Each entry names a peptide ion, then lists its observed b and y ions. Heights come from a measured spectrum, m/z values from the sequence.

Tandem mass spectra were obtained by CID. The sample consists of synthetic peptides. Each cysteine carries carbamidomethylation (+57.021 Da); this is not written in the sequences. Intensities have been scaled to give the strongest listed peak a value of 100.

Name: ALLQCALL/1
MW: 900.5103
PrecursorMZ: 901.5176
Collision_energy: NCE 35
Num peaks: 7
426.271 2 b4
476.254 5 y4
586.302 13 b5
604.312 7 y5
657.339 33 b6
717.396 7 y6
770.423 100 b7

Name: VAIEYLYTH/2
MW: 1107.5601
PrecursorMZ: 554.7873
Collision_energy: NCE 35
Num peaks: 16
171.113 12 b2
257.124 6 y2
284.197 17 b3
413.239 30 b4
420.188 68 y3
469.735 89 y7²⁺
505.253 12 y8²⁺
533.272 38 y4
576.303 21 b5
689.387 45 b6
696.335 100 y5
825.378 86 y6
852.450 8 b7
938.462 84 y7
953.498 2 b8
1009.499 12 y8

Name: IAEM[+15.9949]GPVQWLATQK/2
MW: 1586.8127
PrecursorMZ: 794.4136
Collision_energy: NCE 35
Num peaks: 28
275.171 8 y2
314.171 11 b3
376.219 49 y3
437.743 5 y7²⁺
447.256 51 y4
461.206 19 b4
518.228 16 b5
535.803 8 y9²⁺
560.340 46 y5
564.314 11 y10²⁺
615.281 11 b6
637.832 41 y11²⁺
702.353 62 y12²⁺
714.349 30 b7
737.872 57 y13²⁺
746.420 81 y6
842.408 30 b8
874.478 51 y7
973.547 11 y8
1028.487 38 b9
1070.599 73 y9
1127.621 100 y10
1141.571 54 b10
1212.608 49 b11
1274.656 16 y11
1313.656 11 b12
1403.699 8 y12
1441.714 16 b13

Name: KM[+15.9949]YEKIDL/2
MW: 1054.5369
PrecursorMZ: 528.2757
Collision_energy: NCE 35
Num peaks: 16
247.129 18 y2
276.138 3 b2
360.213 3 y3
390.711 4 y6²⁺
405.215 12 b6²⁺
439.201 10 b3
462.728 100 b7²⁺
464.228 5 y7²⁺
488.308 26 y4
568.244 5 b4
617.350 6 y5
696.339 12 b5
780.414 16 y6
809.423 17 b6
924.450 3 b7
927.449 33 y7

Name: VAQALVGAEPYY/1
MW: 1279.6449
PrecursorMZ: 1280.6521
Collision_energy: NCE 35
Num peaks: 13
442.197 2 y3
483.293 4 b5
582.361 10 b6
639.382 3 b7
699.298 2 y6
710.420 16 b8
798.367 6 y7
839.462 100 b9
911.451 3 y8
936.515 2 b10
982.488 1 y9
1099.578 20 b11
1110.547 1 y10

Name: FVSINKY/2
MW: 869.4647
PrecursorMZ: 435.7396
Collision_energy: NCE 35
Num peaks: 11
182.081 10 y1
247.144 36 b2
310.176 1 y2
334.176 4 b3
345.203 3 b6²⁺
424.219 6 y3
537.303 4 y4
561.303 2 b5
624.335 100 y5
689.398 10 b6
723.404 2 y6